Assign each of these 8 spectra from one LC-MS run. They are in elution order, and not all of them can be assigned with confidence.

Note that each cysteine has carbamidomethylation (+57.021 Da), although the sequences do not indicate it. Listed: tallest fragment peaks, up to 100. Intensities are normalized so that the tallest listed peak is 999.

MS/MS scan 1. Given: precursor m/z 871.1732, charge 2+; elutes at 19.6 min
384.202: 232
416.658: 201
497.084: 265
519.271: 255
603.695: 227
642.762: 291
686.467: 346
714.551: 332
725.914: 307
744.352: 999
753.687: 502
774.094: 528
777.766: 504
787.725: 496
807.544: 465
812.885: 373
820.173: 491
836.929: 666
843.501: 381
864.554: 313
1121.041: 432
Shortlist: unassigned
Neutral mass: 1740.332 Da

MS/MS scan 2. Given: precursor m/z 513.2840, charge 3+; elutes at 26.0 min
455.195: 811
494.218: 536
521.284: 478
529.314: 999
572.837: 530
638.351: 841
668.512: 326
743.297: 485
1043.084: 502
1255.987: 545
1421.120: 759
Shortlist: {"YVMSPPIRPVGHGK": "90%"}
Formula: C70H112N20O17S
Theoretical neutral mass: 1536.8235 Da
Neutral mass: 1536.830 Da
What each peak is:
  521.284 b_9++
  529.314 y_10++
  572.837 y_11++
  638.351 y_12++

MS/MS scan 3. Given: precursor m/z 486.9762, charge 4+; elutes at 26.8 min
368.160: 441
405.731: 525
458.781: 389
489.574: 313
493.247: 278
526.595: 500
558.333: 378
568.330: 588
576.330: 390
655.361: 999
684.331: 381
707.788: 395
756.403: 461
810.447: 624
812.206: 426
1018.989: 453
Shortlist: {"DGIETHLM[+15.9949]M[+15.9949]ETSGHGAVK": "60%"}
Neutral mass: 1943.876 Da
What each peak is:
  568.330 y_6
  655.361 y_7
  756.403 y_8

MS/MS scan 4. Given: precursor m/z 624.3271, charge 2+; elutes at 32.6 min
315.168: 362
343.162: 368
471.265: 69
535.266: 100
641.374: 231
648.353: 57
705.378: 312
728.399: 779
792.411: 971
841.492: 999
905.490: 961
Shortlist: {"DAGVISGLNVM[+15.9949]R": "90%"}
Formula: C51H90N16O18S
Theoretical neutral mass: 1246.6340 Da
Neutral mass: 1246.640 Da
What each peak is:
  315.168 a_4
  343.162 b_4
  535.266 y_4
  641.374 y_6-CH4SO
  648.353 y_5
  705.378 y_6
  792.411 y_7
  841.492 y_8-CH4SO
  905.490 y_8

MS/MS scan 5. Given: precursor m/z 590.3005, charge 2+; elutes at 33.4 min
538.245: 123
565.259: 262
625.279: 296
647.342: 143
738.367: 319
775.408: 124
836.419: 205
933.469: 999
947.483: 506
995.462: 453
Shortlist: {"ALEQLSDFEK": "90%"}
Formula: C52H82N12O19
Theoretical neutral mass: 1178.5819 Da
Protein's organism: Arabidopsis thaliana
Neutral mass: 1178.586 Da
What each peak is:
  538.245 y_4
  625.279 y_5
  738.367 y_6
  995.462 y_8

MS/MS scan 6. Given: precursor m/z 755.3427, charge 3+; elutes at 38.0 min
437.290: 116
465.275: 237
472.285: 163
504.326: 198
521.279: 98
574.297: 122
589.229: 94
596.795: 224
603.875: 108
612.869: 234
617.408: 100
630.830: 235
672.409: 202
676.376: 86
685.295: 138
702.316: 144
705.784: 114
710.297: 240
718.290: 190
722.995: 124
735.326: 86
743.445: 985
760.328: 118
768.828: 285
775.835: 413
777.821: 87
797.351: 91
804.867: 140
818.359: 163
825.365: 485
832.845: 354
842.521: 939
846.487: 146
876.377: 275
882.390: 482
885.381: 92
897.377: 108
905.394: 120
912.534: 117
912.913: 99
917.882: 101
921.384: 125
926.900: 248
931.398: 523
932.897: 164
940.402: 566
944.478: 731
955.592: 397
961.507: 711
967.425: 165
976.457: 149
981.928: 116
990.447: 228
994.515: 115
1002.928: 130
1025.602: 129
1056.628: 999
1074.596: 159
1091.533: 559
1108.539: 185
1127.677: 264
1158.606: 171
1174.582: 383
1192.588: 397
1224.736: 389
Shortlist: no peptide assigned
Neutral mass: 2263.006 Da

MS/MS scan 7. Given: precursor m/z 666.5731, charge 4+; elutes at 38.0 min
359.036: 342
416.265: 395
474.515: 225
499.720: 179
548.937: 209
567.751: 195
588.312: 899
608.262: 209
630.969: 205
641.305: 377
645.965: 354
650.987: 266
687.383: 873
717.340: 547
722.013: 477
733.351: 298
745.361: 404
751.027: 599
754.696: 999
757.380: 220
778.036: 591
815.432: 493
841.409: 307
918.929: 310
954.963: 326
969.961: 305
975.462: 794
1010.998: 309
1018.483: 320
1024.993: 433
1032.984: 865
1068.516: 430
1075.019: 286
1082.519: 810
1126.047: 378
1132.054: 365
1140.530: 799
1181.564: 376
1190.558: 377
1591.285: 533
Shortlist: unassigned
Neutral mass: 2662.263 Da

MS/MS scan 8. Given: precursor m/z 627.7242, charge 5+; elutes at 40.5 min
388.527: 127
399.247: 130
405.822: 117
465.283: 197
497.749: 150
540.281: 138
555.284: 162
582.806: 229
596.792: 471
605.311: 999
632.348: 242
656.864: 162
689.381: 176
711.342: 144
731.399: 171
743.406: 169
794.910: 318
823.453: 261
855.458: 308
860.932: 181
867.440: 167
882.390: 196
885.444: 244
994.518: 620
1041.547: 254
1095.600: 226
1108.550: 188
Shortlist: no reliable match
Neutral mass: 3133.585 Da

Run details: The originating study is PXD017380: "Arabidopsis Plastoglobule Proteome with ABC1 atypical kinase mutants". Taxon: Arabidopsis thaliana. Sample conditions: strain: Col-0; time: 2.5 weeks growth; medium: soil, 16 hour photoperiod. The proteins had been digested by trypsin. Acquisition was done on Q Exactive.